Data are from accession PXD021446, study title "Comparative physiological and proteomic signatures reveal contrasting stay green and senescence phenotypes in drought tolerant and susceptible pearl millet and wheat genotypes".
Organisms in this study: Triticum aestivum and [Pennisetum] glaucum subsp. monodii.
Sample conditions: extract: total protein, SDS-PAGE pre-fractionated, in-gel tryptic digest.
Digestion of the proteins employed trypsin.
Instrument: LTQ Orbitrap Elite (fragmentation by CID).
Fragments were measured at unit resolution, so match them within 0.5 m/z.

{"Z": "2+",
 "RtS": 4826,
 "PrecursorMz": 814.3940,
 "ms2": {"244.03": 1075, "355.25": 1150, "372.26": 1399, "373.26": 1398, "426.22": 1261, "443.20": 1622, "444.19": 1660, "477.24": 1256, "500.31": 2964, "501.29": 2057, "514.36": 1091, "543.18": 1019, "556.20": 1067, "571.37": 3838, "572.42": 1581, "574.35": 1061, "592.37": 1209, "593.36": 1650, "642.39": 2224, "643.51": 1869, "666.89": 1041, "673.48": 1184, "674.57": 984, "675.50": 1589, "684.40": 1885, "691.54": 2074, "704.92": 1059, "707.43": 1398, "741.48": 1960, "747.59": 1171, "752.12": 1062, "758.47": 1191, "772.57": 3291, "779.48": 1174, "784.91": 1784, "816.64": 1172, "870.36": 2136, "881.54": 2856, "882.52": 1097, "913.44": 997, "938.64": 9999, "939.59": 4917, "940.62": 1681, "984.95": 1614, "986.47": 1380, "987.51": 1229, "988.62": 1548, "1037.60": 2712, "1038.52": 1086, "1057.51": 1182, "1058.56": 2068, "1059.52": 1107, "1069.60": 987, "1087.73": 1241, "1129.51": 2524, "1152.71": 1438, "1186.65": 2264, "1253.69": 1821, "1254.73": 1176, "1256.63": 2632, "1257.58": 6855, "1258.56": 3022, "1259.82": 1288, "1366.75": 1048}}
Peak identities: y3 (372.26), y5 (500.31), y6 (571.37), y7 (642.39), y8 (741.48), y12(2+) (593.36), b9 (986.47), b10 (1057.51), b13 (1256.63), y3-NH3 (355.25), y11-NH3 (1069.60), a5 (514.36), y4-NH3 or b4-NH3 (426.22), b4 or y4 (443.20), y9 or b8-NH3 (870.36), y6 isotope (572.42)
Shortlist:
- (ac)-ADVDVDTEVAAGAQPK, 0.99
Modifications: acetylation on the N-terminus | Calculated monoisotopic mass: 1626.7737 Da | Mass error: -0.2 ppm | Bonds covered: 6 of 15 | Order not fixed by the main ion series: A1-D4, V5-E8, G12-A13, Q14-K16